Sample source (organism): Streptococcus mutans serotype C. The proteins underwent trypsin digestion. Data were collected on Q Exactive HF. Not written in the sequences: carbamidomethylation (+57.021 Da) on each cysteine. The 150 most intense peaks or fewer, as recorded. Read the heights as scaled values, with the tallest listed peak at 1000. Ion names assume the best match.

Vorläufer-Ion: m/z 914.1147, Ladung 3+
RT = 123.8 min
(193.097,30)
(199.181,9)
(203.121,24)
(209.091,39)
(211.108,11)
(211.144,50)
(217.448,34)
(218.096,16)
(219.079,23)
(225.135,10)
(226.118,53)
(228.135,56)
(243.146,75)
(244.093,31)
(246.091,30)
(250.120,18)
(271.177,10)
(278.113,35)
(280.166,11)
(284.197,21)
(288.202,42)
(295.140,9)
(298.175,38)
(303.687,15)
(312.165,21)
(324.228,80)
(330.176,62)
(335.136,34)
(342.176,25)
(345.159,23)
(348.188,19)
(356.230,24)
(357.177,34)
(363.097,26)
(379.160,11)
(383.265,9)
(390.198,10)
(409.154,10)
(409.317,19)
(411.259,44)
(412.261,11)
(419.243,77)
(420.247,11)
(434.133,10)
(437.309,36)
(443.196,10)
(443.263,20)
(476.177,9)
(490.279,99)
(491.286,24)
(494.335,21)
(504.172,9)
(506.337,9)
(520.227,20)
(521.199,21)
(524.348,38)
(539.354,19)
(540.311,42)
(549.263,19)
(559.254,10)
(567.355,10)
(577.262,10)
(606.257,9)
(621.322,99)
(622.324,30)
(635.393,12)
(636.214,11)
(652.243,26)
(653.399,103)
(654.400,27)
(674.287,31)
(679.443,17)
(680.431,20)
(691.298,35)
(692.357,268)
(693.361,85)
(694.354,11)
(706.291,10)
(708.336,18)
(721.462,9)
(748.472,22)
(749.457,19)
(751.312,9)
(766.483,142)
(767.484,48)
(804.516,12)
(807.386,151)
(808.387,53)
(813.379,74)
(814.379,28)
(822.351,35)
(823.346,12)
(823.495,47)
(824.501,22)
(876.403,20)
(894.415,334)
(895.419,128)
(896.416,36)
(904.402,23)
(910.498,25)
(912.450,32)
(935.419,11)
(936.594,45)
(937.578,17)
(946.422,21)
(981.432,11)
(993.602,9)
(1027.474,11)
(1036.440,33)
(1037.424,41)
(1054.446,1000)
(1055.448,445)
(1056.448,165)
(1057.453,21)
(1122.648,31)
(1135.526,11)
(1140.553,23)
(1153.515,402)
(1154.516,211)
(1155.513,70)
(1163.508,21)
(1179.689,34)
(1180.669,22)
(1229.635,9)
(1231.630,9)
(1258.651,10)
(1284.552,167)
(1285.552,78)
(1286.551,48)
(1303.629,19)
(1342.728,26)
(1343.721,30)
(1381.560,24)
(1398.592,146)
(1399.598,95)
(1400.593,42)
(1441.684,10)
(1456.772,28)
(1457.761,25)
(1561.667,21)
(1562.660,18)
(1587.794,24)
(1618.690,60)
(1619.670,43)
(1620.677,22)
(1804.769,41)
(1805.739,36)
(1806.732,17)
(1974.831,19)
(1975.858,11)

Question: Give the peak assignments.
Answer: y2 288.202, y3 419.243, y4 490.279, y5 621.322, y6 692.357, y7 807.386, y8 894.415, y9 1054.446, y10 1153.515, y10++ 577.262, y11 1284.552, y12 1398.592, y13 1561.667, y14 1618.690, y16 1804.769, y18 1974.831, b2 243.146, b3 330.176, b5 540.311, b6 653.399, b7 766.483, b8 823.495, b9 936.594, b10 993.602, b11 1122.648, b12 1179.689, b13 1342.728, b14 1456.772, b15 1587.794, y2-NH3 271.177, y8-H2O 876.403, y9-H2O 1036.440, y9-NH3 1037.424, y10-H2O 1135.526, y12-NH3 1381.560, y12-NH3++ 691.298, b2-H2O 225.135, b2-NH3 226.118, b3-H2O 312.165, b6-H2O 635.393, b7-H2O 748.472, b7-NH3 749.457, PL internal 211.144, NM-CO internal 218.096, GLG internal 228.135, GEG internal 244.093, NM internal 246.091, YN-CO internal 250.120, YN internal 278.113, SPL-H2O internal 280.166, LIG internal 284.197, SPL internal 298.175, PLL internal 324.228, GYN internal 335.136, NMV internal 345.159, GLGE internal 357.177, CSD internal 363.097, YNM internal 409.154, SPLL internal 411.259, CSDA internal 434.133, PLLI internal 437.309, PLLIG internal 494.335, SPLL internal 13C 412.261, y3 13C 420.247, y4 13C 491.286, y5 13C 622.324, b6 13C 654.400, y6 13C 693.361, b7 13C 767.484, y7 13C 808.387, b8 13C 824.501, y8 13C 895.419, y8 13C2 896.416, y9 13C 1055.448, y9 13C2 1056.448, y9 13C3 1057.453, y10 13C 1154.516, y10 13C2 1155.513, y11 13C 1285.552, y11 13C2 1286.551, b13 13C 1343.721, y12 13C 1399.598, y12 13C2 1400.593, y13 13C 1562.660

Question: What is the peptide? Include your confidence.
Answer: NKSPLLIGLGEGYNMVCSDAMAMIR
Reliability: 99%

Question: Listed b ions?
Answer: b2, b3, b5, b6, b7, b8, b9, b10, b11, b12, b13, b14 and b15.

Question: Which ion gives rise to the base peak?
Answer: m/z 1054.446 represents y9, namely the last 9 residues (CSDAMAMIR), charge 1+.

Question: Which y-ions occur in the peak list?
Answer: y2, y3, y4, y5, y6, y7, y8, y9, y10, y11, y12, y13, y14, y16 and y18.

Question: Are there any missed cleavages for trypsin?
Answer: Yes; the enzyme missed 1, after K2.